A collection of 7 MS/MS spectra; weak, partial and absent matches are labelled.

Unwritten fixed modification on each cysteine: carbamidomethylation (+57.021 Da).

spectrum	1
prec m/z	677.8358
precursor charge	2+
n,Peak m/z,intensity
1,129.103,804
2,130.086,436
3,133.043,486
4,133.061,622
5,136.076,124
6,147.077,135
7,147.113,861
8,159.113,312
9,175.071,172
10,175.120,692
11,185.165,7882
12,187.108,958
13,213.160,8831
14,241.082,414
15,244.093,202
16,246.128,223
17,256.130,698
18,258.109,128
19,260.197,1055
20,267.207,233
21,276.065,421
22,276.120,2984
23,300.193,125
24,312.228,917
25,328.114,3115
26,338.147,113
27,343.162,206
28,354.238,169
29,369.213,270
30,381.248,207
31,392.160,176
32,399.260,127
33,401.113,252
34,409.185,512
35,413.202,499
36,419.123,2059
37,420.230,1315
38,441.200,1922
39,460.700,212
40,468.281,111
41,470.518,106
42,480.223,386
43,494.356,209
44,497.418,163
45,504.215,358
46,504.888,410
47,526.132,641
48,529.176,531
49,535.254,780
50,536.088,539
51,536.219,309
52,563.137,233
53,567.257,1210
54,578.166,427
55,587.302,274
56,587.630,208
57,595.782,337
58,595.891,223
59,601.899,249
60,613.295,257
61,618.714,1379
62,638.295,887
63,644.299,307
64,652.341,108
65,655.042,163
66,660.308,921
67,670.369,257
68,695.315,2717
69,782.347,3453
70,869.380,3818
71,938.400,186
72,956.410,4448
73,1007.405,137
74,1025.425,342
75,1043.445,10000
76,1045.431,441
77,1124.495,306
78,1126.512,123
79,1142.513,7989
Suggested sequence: VIVSSSSGASAAM(diox)R (prob. 0.90)
Peak annotations: {"SS-CO internal": 147.077, "VS-CO internal": 159.113, "SS internal": 175.071, "y1": 175.120, "a2": 185.165, "VS internal": 187.108, "b2": 213.160, "IVS internal": 300.193, "b3": 312.228, "y2": 338.147, "b4-H2O": 381.248, "y3-NH3": 392.160, "b4": 399.260, "y3": 409.185, "b5-H2O": 468.281, "y4": 480.223, "y5": 567.257, "y6": 638.295, "y7": 695.315, "y8": 782.347, "y9": 869.380, "y10-H2O": 938.400, "y10": 956.410, "y11-H2O": 1025.425, "y11": 1043.445, "y12-H2O": 1124.495, "y12": 1142.513}

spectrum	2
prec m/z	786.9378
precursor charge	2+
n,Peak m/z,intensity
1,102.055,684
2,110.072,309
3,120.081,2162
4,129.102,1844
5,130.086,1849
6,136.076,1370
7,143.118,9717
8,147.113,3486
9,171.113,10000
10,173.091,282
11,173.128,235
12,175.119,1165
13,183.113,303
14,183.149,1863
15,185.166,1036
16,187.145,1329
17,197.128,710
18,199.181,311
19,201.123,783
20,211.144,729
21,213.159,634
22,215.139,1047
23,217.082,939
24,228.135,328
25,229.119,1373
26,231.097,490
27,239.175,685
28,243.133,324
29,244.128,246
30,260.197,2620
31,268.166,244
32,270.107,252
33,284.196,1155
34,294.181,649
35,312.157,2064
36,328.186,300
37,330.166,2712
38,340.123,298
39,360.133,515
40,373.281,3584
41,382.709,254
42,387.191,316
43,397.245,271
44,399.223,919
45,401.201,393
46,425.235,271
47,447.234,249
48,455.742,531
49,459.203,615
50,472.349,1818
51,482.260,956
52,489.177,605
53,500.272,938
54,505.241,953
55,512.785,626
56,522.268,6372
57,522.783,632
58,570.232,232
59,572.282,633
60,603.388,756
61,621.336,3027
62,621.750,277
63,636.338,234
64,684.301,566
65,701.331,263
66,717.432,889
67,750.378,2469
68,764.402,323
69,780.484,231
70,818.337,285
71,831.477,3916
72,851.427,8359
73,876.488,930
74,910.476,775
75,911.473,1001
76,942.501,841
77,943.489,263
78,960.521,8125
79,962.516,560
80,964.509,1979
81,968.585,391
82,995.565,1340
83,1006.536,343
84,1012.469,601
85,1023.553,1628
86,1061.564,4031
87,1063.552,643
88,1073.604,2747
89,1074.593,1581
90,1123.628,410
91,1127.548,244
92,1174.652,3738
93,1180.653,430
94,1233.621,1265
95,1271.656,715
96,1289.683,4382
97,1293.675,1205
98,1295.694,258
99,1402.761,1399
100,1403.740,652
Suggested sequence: AVLN(deam)TLENNMVLLK (prob. 0.99)
Peak annotations: {"immonium E": 102.055, "y1-H2O": 129.102, "y1-NH3": 130.086, "a2": 143.118, "y1": 147.113, "b2": 171.113, "VL-CO internal": 185.166, "TL-CO internal": 187.145, "TL-H2O internal": 197.128, "LN(deam)-CO internal": 201.123, "VL internal": 213.159, "TL internal": 215.139, "N(deam)T internal": 217.082, "LN(deam) internal": 229.119, "LE internal": 243.133, "y2": 260.197, "b3": 284.196, "LN(deam)T-H2O internal": 312.157, "VLN(deam) internal": 328.186, "LN(deam)T internal": 330.166, "NNM internal": 360.133, "y3": 373.281, "b4": 399.223, "NNMV internal": 459.203, "y4": 472.349, "b5-H2O": 482.260, "ENNM internal": 489.177, "b5": 500.272, "y5": 603.388, "y11-H2O^2+": 636.338, "y6": 717.432, "y7": 831.477, "y8-H2O": 942.501, "y8-NH3": 943.489, "y8": 960.521, "y9": 1073.604, "y10": 1174.652, "y11": 1289.683, "y12": 1402.761}

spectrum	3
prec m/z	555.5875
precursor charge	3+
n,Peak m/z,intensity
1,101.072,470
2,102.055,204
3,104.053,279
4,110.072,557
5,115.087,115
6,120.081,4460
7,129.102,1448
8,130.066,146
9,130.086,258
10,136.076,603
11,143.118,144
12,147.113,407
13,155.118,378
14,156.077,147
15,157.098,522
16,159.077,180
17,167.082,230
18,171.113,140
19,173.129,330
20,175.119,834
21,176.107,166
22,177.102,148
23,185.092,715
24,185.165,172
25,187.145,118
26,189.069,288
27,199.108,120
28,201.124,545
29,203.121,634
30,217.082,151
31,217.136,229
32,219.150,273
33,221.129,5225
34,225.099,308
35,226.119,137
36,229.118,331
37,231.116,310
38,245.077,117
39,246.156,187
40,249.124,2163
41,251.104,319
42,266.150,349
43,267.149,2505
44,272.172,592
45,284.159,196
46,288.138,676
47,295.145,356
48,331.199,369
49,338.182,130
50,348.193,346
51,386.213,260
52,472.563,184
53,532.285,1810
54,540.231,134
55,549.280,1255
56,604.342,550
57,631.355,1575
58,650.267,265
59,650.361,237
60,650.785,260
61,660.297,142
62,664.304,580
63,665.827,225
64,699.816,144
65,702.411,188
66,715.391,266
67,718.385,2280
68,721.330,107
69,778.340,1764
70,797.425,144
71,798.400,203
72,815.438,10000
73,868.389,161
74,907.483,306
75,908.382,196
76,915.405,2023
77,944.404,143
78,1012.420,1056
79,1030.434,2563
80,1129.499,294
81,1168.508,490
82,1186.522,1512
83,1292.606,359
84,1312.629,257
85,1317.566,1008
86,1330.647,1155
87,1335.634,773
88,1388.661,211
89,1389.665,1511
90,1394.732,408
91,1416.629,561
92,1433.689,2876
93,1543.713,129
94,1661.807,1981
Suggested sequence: TFVMGVN(deam)HNDYNPR (prob. 0.99)
Peak annotations: {"immonium M": 104.053, "immonium H": 110.072, "immonium F": 120.081, "GV-CO internal": 129.102, "immonium Y": 136.076, "GV internal": 157.098, "y1": 175.119, "MG internal": 189.069, "a2": 221.129, "b2-H2O": 231.116, "b2": 249.124, "y2": 272.172, "VMG internal": 288.138, "b3": 348.193, "y3": 386.213, "y4": 549.280, "y5": 664.304, "y12-H2O^2+": 699.816, "y6": 778.340, "y7": 915.405, "y8-H2O": 1012.420, "y8": 1030.434, "y9": 1129.499, "y10-H2O": 1168.508, "y10": 1186.522, "y11": 1317.566, "y12": 1416.629}

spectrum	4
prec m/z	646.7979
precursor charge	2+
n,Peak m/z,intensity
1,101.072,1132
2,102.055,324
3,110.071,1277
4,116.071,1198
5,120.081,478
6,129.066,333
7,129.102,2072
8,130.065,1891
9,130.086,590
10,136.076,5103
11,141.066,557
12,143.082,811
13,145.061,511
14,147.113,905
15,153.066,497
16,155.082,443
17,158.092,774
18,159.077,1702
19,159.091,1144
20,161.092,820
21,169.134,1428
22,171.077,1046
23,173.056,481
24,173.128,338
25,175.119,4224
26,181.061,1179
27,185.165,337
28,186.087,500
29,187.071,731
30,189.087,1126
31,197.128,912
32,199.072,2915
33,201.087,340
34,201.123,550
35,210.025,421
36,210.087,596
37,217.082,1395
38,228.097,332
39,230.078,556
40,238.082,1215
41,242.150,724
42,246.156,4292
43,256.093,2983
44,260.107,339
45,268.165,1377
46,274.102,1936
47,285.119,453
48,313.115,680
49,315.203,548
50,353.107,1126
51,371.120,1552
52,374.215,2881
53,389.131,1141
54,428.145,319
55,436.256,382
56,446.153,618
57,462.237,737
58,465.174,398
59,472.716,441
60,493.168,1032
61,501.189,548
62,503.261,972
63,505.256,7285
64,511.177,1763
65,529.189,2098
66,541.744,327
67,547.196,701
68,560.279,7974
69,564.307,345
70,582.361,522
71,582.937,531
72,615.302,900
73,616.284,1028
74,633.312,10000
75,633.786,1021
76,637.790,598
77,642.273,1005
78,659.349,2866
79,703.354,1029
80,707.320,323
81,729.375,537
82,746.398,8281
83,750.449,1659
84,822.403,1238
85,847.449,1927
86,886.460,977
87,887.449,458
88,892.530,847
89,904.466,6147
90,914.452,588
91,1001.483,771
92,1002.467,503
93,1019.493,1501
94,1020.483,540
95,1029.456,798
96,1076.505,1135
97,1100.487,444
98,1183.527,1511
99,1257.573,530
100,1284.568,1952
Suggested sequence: (fo)-STGDGTLQMQAR (prob. 0.70); S(fo)TGDGTLQMQAR (prob. 0.10); ST(fo)GDGTLQMQAR (prob. 0.05)
Same sequence; the site is what is uncertain.
Peak annotations, taking the likeliest candidate: {"immonium Q": 101.072, "TG-H2O internal": 141.066, "GD-CO internal": 145.061, "y1-NH3": 158.092, "TG internal": 159.077, "GD internal": 173.056, "y1": 175.119, "a2": 189.087, "b2-H2O": 199.072, "b2": 217.082, "GDG internal": 230.078, "LQ internal": 242.150, "y2": 246.156, "b3-H2O": 256.093, "QM internal": 260.107, "b3": 274.102, "b4-H2O": 371.120, "y3": 374.215, "b4": 389.131, "b5-H2O": 428.145, "b5": 446.153, "y4": 505.256, "b6-H2O": 529.189, "b6": 547.196, "y5-NH3": 616.284, "y5": 633.312, "parent-H2O^2+": 637.790, "b7-H2O": 642.273, "y6-NH3": 729.375, "y6": 746.398, "y7": 847.449, "y8-H2O": 886.460, "y8-NH3": 887.449, "y8": 904.466, "y9-H2O": 1001.483, "y9-NH3": 1002.467, "y9": 1019.493, "y10": 1076.505}

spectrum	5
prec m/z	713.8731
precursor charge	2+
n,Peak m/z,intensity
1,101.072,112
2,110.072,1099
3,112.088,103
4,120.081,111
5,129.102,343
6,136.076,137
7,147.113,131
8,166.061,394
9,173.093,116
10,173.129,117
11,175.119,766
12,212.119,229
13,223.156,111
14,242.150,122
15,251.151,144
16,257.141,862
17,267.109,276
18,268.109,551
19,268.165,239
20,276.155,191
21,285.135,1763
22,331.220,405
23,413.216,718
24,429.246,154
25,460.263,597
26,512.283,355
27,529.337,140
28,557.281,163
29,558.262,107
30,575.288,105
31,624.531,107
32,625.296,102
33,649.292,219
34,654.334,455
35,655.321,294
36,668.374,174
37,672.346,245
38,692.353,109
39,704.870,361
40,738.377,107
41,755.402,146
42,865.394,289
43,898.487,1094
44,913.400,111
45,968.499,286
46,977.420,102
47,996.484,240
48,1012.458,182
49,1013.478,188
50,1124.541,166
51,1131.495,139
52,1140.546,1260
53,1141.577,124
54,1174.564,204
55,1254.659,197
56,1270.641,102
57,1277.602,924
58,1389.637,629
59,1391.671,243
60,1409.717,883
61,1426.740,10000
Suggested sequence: ATLQNNLPN(deam)ERR (prob. 0.99)
Peak annotations: {"immonium Q": 101.072, "immonium R-NH3": 112.088, "b2": 173.093, "y1": 175.119, "b3-H2O": 268.165, "y2": 331.220, "y3": 460.263, "y4-H2O": 557.281, "y4-NH3": 558.262, "y4": 575.288, "b6-NH3": 625.296, "y5-H2O": 654.334, "y5-NH3": 655.321, "y5": 672.346, "parent-H2O^2+": 704.870, "b7-NH3": 738.377, "b7": 755.402, "y8-NH3": 996.484, "y9-NH3": 1124.541, "y9": 1141.577, "y10": 1254.659, "parent": 1426.740}

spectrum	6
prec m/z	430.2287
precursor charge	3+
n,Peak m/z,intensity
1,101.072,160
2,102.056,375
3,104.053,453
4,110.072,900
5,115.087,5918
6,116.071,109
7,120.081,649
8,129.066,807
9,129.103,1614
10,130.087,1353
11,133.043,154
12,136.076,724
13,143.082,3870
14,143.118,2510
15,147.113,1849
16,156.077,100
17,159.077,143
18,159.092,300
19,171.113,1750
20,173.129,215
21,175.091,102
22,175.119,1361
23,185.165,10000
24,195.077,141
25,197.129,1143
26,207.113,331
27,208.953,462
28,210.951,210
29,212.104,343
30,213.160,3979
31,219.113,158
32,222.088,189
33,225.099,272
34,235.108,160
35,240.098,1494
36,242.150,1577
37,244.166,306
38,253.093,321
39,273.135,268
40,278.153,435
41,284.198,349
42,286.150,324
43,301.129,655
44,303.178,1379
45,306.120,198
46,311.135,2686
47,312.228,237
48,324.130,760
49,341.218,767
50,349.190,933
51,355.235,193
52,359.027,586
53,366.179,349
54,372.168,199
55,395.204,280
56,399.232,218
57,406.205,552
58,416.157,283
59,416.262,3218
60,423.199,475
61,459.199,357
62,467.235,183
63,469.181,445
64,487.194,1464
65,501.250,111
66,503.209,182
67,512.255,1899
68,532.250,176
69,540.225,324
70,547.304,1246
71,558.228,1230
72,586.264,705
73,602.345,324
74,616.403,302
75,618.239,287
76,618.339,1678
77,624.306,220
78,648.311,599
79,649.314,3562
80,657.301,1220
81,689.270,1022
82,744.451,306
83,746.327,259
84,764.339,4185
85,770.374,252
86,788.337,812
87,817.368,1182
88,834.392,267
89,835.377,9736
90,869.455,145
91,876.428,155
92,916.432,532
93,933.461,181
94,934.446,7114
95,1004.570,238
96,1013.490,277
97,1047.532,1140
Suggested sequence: AAVIVAN(deam)HYAMK (prob. 0.99)
Peak annotations: {"immonium M": 104.053, "immonium H": 110.072, "a2": 115.087, "y1-H2O": 129.103, "y1-NH3": 130.087, "immonium Y": 136.076, "b2": 143.082, "AV-CO internal": 143.118, "y1": 147.113, "AV internal": 171.113, "VI-CO internal": 185.165, "YA-CO internal": 207.113, "VI internal": 213.160, "N(deam)H-CO internal": 225.099, "YA internal": 235.108, "b3": 242.150, "N(deam)H internal": 253.093, "HY-CO internal": 273.135, "y2": 278.153, "AVI internal": 284.198, "HY internal": 301.129, "VIV internal": 312.228, "AN(deam)H internal": 324.130, "y3": 349.190, "b4": 355.235, "HYA internal": 372.168, "N(deam)HY internal": 416.157, "VAN(deam)H internal": 423.199, "AN(deam)HY internal": 487.194, "HYAM internal": 503.209, "y4": 512.255, "y5": 649.314, "y6": 764.339, "y7": 835.377, "y8": 934.446, "y9": 1047.532}

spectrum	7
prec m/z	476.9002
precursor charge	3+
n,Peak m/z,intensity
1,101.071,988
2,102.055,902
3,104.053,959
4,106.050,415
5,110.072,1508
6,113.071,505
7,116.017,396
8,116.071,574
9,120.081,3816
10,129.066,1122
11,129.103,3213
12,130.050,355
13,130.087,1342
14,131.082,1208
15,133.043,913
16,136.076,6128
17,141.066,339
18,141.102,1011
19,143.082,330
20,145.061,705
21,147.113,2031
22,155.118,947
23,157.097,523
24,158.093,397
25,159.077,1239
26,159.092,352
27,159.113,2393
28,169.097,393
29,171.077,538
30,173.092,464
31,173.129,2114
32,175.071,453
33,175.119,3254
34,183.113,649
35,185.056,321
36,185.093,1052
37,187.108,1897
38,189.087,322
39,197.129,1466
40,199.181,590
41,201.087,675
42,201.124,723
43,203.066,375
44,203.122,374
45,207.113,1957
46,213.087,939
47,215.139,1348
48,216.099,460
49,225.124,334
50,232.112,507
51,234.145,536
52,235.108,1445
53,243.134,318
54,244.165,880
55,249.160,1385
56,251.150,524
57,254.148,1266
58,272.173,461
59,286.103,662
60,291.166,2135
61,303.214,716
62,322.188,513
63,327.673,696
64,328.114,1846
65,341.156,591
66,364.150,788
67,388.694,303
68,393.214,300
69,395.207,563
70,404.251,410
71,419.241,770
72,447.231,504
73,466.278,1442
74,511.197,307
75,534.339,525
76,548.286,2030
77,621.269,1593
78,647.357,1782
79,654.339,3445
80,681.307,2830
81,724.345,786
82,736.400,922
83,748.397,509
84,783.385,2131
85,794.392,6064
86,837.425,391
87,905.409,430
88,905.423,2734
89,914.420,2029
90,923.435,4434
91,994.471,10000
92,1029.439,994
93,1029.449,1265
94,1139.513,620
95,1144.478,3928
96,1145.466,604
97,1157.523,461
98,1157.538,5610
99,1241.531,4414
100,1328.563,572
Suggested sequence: ASIYAEIN(-nh3)HGTNR (prob. 0.70)
Peak annotations: {"immonium E": 102.055, "immonium H": 110.072, "a2": 131.082, "immonium Y": 136.076, "b2-H2O": 141.066, "y1-NH3": 158.093, "b2": 159.077, "y1": 175.119, "a3": 244.165, "b3-H2O": 254.148, "y6^2+": 341.156, "YAE internal": 364.150, "y7-H2O^2+": 388.694, "y4": 447.231, "y6": 681.307, "y7": 794.392, "y8-H2O": 905.423, "y8": 923.435, "y9": 994.471, "y10": 1157.538}

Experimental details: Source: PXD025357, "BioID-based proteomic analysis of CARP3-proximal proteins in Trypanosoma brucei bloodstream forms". Sample source (organism): Trypanosoma brucei. The study asks which proteins lie close to the flagellar tip protein CARP3, which is needed for social motility and tsetse fly salivary gland colonization in Trypanosoma brucei. The protein sample was treated with trypsin for digestion. Spectrometer: Q Exactive. Fragments with a clear isotope pattern were recalculated as singly charged ions.